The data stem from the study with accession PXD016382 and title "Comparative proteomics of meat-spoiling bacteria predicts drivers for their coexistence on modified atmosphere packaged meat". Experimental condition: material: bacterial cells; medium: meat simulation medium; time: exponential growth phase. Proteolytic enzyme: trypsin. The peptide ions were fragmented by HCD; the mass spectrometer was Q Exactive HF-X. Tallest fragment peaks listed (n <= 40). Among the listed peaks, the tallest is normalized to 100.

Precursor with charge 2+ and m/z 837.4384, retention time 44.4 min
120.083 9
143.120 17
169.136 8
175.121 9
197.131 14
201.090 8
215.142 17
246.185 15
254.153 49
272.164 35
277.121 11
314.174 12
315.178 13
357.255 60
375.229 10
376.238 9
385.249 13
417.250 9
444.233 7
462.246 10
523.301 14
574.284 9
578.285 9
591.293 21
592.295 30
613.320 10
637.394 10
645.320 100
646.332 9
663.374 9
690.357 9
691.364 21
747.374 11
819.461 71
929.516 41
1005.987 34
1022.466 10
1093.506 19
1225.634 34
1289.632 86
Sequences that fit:
1) LTGIPVAQM(+15.99)GASDIER, 99%
Formula: C70H120N20O25S; Theoretical neutral mass: 1672.8454 Da; Matched intensity: 54%; Bond coverage: 9 of 15; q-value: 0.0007; Precursor neutral mass: 1672.862 Da; Residues the ladder does not order: L1-T2, P5-V6, Q8-M9, A11-D13, I14-E15
Fragment annotation: 175.121 y1; 197.131 b2-H2O; 215.142 b2; 254.153 b3-H2O; 272.164 b3; 357.255 a4; 385.249 b4; 417.250 y3; 613.320 y12-CH4SO²⁺; 645.320 y12²⁺; 690.357 y6; 747.374 y7; 1022.466 y9; 1093.506 y10; 1225.634 y12-CH4SO; 1289.632 y12